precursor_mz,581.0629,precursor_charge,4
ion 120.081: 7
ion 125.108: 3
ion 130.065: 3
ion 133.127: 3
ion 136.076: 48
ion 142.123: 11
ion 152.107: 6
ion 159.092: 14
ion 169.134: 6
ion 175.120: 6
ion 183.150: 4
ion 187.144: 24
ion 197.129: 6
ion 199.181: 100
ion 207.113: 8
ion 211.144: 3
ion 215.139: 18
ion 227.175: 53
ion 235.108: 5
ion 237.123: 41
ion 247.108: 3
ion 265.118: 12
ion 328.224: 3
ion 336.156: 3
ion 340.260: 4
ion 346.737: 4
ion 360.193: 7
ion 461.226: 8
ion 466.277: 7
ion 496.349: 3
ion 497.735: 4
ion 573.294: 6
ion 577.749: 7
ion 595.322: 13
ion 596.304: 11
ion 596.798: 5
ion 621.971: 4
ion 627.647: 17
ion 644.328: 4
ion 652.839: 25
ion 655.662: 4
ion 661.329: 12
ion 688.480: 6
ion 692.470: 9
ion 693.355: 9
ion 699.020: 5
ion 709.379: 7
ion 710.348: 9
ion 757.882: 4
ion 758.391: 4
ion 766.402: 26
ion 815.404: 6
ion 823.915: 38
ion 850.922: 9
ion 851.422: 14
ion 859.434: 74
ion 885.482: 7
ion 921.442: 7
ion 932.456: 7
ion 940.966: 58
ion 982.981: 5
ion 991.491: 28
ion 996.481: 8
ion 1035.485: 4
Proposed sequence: LLLTYADNILRNPNDEKYR
Estimated confidence: firm, 99%
Molecular formula: C103H165N29O32 | Calculated monoisotopic mass: 2320.2175 Da | Mass error: +2.1 ppm | Bonds covered: 14 of 18 | Protein: Peptide-N(4)-(N-acetyl-beta-glucosaminyl)asparagine amidase (NGLY1, Q96IV0) | Position in protein: 34-52 | Organism: Homo sapiens | Neutral mass: 2320.222 Da | Residues the ladder does not order: L10-R11, P13-N14, K17-Y18
Ions assigned:
ion 120.081: 7 "none"
ion 125.108: 3 "none"
ion 130.065: 3 "none"
ion 133.127: 3 "none"
ion 136.076: 48 "imm Y"
ion 142.123: 11 "none"
ion 152.107: 6 "none"
ion 159.092: 14 "none"
ion 169.134: 6 "none"
ion 175.120: 6 "y1"
ion 183.150: 4 "none"
ion 187.144: 24 "internal LT-CO"
ion 197.129: 6 "internal LT-H2O"
ion 199.181: 100 "a2"
ion 207.113: 8 "internal YA-CO"
ion 211.144: 3 "none"
ion 215.139: 18 "internal LT"
ion 227.175: 53 "b2"
ion 235.108: 5 "internal YA"
ion 237.123: 41 "internal TY-CO"
ion 247.108: 3 "internal TY-H2O"
ion 265.118: 12 "internal TY"
ion 328.224: 3 "internal LLT"
ion 336.156: 3 "internal TYA"
ion 340.260: 4 "b3"
ion 346.737: 4 "none"
ion 360.193: 7 "none"
ion 461.226: 8 "y7++"
ion 466.277: 7 "y3"
ion 496.349: 3 "none"
ion 497.735: 4 "none"
ion 573.294: 6 "y14+++"
ion 577.749: 7 "none"
ion 595.322: 13 "y4"
ion 596.304: 11 "none"
ion 596.798: 5 "none"
ion 621.971: 4 "none"
ion 627.647: 17 "y15+++"
ion 644.328: 4 "y10-NH3++"
ion 652.839: 25 "y10++"
ion 655.662: 4 "none"
ion 661.329: 12 "y16+++"
ion 688.480: 6 "none"
ion 692.470: 9 "none"
ion 693.355: 9 "none"
ion 699.020: 5 "y17+++"
ion 709.379: 7 "y11++"
ion 710.348: 9 "y5"
ion 757.882: 4 "y12-NH3++"
ion 758.391: 4 "none"
ion 766.402: 26 "y12++"
ion 815.404: 6 "y13-NH3++"
ion 823.915: 38 "y13++"
ion 850.922: 9 "y14-NH3++"
ion 851.422: 14 "y14-NH3++ iso1"
ion 859.434: 74 "y14++"
ion 885.482: 7 "none"
ion 921.442: 7 "y7"
ion 932.456: 7 "y15-NH3++"
ion 940.966: 58 "y15++"
ion 982.981: 5 "y16-NH3++"
ion 991.491: 28 "y16++"
ion 996.481: 8 "none"
ion 1035.485: 4 "y8"

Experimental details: Taxonomy: Homo sapiens. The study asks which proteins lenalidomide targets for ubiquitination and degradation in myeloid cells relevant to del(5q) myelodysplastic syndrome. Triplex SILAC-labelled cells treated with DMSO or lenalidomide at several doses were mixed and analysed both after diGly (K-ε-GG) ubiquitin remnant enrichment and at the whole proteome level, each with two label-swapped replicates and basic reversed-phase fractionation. Experimental condition: extract: whole proteome; method: triplex SILAC (light/medium/heavy), basic reversed-phase fractionation, Q Exactive; silac mix: light DMSO, medium lenalidomide 1 uM, heavy lenalidomide 10 uM; fraction: 05. The digesting enzyme was trypsin. The fragmentation method was HCD.